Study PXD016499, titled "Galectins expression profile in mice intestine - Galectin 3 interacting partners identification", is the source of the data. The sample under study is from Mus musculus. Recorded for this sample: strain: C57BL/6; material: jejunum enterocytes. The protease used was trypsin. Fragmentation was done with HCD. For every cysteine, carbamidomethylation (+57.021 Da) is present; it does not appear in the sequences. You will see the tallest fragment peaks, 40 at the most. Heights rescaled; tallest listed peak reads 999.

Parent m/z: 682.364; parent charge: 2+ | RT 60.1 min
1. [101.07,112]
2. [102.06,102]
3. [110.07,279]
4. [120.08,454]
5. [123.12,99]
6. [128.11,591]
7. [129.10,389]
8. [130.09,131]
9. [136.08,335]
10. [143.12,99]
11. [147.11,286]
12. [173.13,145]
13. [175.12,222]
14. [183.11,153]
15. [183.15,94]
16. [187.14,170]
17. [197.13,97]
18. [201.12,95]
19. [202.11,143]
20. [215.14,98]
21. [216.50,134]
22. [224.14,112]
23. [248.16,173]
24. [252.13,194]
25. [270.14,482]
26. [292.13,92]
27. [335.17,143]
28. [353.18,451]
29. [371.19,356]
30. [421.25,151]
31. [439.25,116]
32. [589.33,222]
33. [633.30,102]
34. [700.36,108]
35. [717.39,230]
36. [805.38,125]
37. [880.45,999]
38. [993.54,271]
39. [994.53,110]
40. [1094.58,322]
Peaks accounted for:
101.07  immonium Q
128.11  a1
129.10  y1-18
130.09  y1-17
136.08  immonium Y
147.11  y1
187.14  internal-TI-28
197.13  internal-TI-18
215.14  internal-TI
248.16  y2
252.13  b2-18
270.14  b2
292.13  internal-YQ
353.18  b3-18
371.19  b3
589.33  y5
700.36  y6-17
717.39  y6
880.45  y7
993.54  y8
1094.58  y9
Matches:
#1 (+42.01)-LNTIYQNNLTK | highly likely, 85%
Theoretical neutral mass: 1362.7143 Da
Cleavages seen: 7 of 10
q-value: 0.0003
Order not fixed by the main ion series: L1-N2, N7-L9